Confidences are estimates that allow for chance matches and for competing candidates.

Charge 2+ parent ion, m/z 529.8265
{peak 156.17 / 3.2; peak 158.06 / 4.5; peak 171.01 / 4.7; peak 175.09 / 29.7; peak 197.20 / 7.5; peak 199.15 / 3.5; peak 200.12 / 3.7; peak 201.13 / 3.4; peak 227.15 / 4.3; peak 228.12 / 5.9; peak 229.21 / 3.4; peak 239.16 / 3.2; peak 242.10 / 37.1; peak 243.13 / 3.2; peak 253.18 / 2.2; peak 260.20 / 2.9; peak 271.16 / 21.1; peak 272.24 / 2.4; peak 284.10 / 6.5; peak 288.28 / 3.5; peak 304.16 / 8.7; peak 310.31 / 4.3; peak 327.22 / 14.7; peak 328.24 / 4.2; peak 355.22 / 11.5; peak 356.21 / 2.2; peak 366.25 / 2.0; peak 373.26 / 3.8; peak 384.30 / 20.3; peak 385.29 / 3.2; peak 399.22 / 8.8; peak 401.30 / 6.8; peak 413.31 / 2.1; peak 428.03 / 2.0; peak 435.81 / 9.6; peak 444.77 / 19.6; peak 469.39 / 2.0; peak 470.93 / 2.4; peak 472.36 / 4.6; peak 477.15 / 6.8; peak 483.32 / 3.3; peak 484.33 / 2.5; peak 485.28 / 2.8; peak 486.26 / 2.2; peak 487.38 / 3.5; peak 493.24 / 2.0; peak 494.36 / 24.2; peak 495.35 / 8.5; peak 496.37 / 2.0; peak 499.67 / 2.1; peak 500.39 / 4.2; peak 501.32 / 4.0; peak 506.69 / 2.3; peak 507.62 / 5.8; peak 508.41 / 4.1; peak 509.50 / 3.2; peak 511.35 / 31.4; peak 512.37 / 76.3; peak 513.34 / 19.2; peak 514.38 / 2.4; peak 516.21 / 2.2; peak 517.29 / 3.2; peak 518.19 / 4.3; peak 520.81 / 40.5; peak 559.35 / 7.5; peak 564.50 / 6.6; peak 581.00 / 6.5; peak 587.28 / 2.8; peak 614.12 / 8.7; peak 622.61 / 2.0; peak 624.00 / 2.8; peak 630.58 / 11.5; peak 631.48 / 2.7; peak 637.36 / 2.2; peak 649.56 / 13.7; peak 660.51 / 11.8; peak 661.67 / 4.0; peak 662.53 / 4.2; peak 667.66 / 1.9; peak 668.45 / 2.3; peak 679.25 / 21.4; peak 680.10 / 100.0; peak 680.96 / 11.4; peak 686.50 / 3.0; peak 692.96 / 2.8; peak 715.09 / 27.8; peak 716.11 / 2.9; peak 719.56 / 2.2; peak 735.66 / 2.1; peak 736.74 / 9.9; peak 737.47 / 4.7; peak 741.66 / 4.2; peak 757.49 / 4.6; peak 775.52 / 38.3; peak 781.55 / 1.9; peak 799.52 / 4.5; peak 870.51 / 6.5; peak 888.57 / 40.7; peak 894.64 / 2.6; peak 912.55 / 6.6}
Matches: {"GLLDTSVILK": "almost certain"}
Precursor error: +0.1 ppm
Bond coverage: 8 of 9
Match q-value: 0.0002
Protein: Phosphate butyryltransferase (Phosphotransbutyrylase) (ptb1, Q189Q9)
Location: 98-107
Neutral mass: 1057.638 Da
Residues the ladder does not order: G1-L2
Peak assignments:
b2	171.01
y2-H2O	242.10
y2	260.20
b3	284.10
y3-H2O	355.22
y3	373.26
b4	399.22
y8-H2O^2	435.81
y8^2	444.77
y4	472.36
b5	500.39
precursor-H2O^2	520.81
b6	587.28
y6	660.51
y6 13C	661.67
b7-H2O	668.45
b7	686.50
y7-H2O	757.49
y7	775.52
b8-H2O	781.55
b8	799.52
y8	888.57
b9-H2O	894.64
b9	912.55

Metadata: The sample comes from Clostridioides difficile 630. Sample details: strain: 630Δerm; material: cells; extract: cytosolic protein fraction; medium: brain heart infusion (BHI) complex medium; time: late exponential phase; internal standard: 15N-labelled cells grown on 15N-CDCM. Protease: trypsin. The instrument in this experiment was LTQ Orbitrap Velos; ions were fragmented by CID. Expect fragment mass errors of up to 0.5 m/z.